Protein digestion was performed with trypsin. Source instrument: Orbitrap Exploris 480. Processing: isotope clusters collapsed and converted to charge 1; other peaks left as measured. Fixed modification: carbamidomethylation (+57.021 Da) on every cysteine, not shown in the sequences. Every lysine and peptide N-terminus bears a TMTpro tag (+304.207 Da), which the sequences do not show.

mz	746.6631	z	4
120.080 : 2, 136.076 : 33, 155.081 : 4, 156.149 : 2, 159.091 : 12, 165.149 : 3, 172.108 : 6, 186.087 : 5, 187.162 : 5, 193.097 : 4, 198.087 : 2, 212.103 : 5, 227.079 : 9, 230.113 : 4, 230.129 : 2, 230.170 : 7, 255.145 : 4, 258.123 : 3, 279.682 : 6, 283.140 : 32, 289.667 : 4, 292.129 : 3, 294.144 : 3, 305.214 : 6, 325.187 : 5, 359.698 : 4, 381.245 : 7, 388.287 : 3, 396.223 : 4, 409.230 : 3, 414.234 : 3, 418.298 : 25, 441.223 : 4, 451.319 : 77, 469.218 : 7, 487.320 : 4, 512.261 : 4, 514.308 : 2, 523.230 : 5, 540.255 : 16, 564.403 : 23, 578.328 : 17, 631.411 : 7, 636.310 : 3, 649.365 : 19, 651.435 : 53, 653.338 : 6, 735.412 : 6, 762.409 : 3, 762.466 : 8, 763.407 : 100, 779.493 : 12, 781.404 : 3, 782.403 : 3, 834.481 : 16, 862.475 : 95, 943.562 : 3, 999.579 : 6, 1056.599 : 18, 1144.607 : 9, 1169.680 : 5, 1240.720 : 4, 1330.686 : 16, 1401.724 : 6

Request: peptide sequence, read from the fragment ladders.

The precursor m/z of 746.6631 at charge 4+ translates to a neutral mass of 2982.623 Da.

For the y series, read from the C-terminus and start from water plus a proton (19.018):
y1 451.319: +432.301 = K(+304.21)
y2 564.403: +113.084 = L/I
y3 651.435: +87.032 = S
y4 779.493: +128.058 = Q
y6 999.579: +220.086 = a mass that would fit G + Y
y7 1056.599: +57.020 = G
y8 1169.680: +113.081 = L/I
y9 1240.720: +71.040 = A
Going from the last y ion to the whole peptide (MH+): 1742.91 = residues left unassigned

b series, read from the N-terminus, starting from a proton (1.007):
b1 418.298: +417.291 = L/I with the terminal +304.21
b2 578.328: +160.030 = C(+57.02)
b3 649.365: +71.037 = A
b4 763.407: +114.042 = N
b5 862.475: +99.068 = V
b? 1144.607: +282.132 = residues left unassigned
b? 1330.686: +186.079 = W
b? 1401.724: +71.038 = A

b 1401.724 plus y 1240.720 differs from the neutral mass plus two protons by 342.19 = a mass that would fit R + W

Putting the steps together: LCANV[gap 282.132]WA[gap 342.19]ALG[gap 220.086]QSLK. This is not a full sequence. Each L may be isoleucine.

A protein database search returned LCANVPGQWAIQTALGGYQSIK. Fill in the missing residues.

The gap of 282.132 is PGQ, calculated 282.133.
The gap of 342.19 is IQT, calculated 342.190.
The gap of 220.086 is GY, calculated 220.085.
Whole peptide: calculated 2982.625 Da, measured 2982.623.

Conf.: confident, 99%
Assignments: immonium Y = 136.076, int. PG = 155.081, immonium W = 159.091, int. AN = 186.087, int. QT-H2O = 212.103, int. QT = 230.113, int. WA-CO = 230.129, int. WA = 258.123, int. PGQ = 283.140, int. YQ = 292.129, cleaved tag = 305.214, y4-H2O^2 = 381.245, int. AIQT = 414.234, b1 = 418.298, y1 = 451.319, int. PGQW = 469.218, int. PGQWA = 540.255, y2 = 564.403, b2 = 578.328, b3 = 649.365, y3 = 651.435, int. PGQWAI = 653.338, y11^2 = 735.412, y4-NH3 = 762.466, b4 = 763.407, y4 = 779.493, a5 = 834.481, b5 = 862.475, y6 = 999.579, y7 = 1056.599, b8 = 1144.607, y8 = 1169.680, y9 = 1240.720, b9 = 1330.686, b10 = 1401.724